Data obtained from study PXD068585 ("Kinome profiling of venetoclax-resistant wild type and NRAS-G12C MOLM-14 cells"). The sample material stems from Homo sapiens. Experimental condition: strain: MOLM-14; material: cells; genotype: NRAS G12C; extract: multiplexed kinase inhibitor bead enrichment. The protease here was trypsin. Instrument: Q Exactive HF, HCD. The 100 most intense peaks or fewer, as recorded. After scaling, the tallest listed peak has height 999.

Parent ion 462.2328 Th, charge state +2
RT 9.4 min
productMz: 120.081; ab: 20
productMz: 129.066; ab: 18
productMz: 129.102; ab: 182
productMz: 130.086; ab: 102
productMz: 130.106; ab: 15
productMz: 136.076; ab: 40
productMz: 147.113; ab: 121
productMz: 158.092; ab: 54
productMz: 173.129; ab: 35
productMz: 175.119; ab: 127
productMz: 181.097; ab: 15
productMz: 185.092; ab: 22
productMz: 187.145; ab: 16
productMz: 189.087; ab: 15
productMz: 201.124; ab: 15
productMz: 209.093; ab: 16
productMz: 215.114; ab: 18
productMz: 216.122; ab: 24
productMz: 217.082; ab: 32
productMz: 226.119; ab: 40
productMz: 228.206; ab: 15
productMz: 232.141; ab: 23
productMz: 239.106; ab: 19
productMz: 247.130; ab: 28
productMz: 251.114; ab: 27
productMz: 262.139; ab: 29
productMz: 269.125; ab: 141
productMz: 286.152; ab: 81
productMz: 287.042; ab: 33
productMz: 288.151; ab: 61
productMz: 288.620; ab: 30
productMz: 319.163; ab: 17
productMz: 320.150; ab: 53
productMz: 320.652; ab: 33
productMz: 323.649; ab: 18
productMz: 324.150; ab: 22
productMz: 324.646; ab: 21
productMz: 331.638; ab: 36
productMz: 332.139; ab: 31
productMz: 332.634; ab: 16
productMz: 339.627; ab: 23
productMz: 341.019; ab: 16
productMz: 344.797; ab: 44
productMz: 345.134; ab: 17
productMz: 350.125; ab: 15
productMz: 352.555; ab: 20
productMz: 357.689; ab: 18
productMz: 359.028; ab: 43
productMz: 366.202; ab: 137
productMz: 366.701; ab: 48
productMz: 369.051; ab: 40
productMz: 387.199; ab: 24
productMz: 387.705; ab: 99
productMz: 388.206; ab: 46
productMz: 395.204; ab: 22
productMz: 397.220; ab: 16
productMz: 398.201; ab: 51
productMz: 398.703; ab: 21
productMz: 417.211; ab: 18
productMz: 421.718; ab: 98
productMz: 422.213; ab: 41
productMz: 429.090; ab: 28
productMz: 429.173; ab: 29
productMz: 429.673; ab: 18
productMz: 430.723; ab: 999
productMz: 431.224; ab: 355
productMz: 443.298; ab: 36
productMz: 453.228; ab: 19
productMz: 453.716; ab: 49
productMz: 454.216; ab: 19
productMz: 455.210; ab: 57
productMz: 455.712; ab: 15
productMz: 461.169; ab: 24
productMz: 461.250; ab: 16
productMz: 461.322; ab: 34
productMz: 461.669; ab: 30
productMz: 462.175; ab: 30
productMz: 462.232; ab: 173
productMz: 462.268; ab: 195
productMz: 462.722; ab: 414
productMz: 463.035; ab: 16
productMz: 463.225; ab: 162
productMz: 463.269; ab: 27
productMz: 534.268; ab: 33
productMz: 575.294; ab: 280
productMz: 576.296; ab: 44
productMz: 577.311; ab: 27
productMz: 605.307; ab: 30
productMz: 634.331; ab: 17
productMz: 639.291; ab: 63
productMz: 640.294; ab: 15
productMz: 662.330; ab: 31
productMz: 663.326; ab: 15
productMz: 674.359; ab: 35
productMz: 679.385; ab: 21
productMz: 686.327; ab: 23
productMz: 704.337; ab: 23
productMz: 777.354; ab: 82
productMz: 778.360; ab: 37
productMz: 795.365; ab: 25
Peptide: RTEFAGDK
Confidence in the match: 0.90
Modifications: none; Error: +0.2 ppm; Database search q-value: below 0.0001; Taxon: Homo sapiens; Residues whose order the peaks leave open: R1-E3
Peak identities: 147.113 y1; 262.139 y2; 319.163 y3; 387.199 b3; 534.268 b4; 605.307 b5; 662.330 b6; 777.354 b7; 129.102 y1-H2O; 130.086 y1-NH3; 577.311 a5; 634.331 a6; 453.228 precursor-H2O^2+; 453.716 precursor-NH3^2+; 462.232 precursor^2+; 120.081 immonium F; 130.106 y1-H2O isotope; 454.216 precursor-NH3^2+ isotope; 778.360 b7 isotope